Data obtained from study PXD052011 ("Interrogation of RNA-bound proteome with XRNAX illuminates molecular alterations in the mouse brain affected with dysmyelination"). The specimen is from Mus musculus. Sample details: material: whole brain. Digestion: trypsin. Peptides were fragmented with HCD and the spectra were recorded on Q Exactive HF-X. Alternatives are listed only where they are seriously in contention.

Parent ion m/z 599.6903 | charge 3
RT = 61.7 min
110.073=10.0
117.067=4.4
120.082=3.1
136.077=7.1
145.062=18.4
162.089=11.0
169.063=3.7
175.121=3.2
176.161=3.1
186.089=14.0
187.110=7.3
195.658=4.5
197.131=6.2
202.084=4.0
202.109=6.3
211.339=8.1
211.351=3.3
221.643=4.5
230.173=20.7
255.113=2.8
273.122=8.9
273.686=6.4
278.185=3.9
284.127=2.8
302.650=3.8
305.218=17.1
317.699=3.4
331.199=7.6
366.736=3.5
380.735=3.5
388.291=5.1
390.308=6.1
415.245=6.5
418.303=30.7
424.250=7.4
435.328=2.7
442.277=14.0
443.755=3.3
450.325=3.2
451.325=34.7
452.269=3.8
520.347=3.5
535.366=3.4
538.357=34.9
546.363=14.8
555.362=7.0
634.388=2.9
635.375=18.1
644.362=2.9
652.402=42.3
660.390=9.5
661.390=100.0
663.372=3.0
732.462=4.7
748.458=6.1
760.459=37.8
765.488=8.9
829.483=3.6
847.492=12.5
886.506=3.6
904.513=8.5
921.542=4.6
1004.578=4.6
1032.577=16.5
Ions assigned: 451.325: y1 +K(tmtpro), 538.357: y2 +S, 652.402: y3 +N, 765.488: y4 +L, 418.303: b1 +(tmtpro)-L, 546.363: b2 +Q, 661.390: b3 +D, 760.459: b4 +V, 847.492: b5 +S, 904.513: b6 +G, 1032.577: b7 +Q, 520.347: y2-18, 634.388: y3-18, 635.375: y3-17, 317.699: y3-18^2, 748.458: y4-17, 644.362: b3-17, 829.483: b5-18, 886.506: b6-18, 390.308: a1, 732.462: a4, 1004.578: a7, 117.067: int. SG-28, 145.062: int. SG, 186.089: int. GQ, 187.110: int. VS, 202.084: int. NS, 255.113: int. SGQ-18, 273.122: int. SGQ, 305.218: whole tag
Best match: (tmtpro)-LQDVSGQLNSK(tmtpro)
Confidence: 99%
Chemical formula: C65[13C]14H135N17[15N]4O25 | Monoisotopic mass: 1796.0289 Da | Error: +11.2 ppm | Matched intensity: 71% | Cleavages seen: 10 of 10 | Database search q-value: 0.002 | Protein's organism: Mus musculus | Order taken from the database: none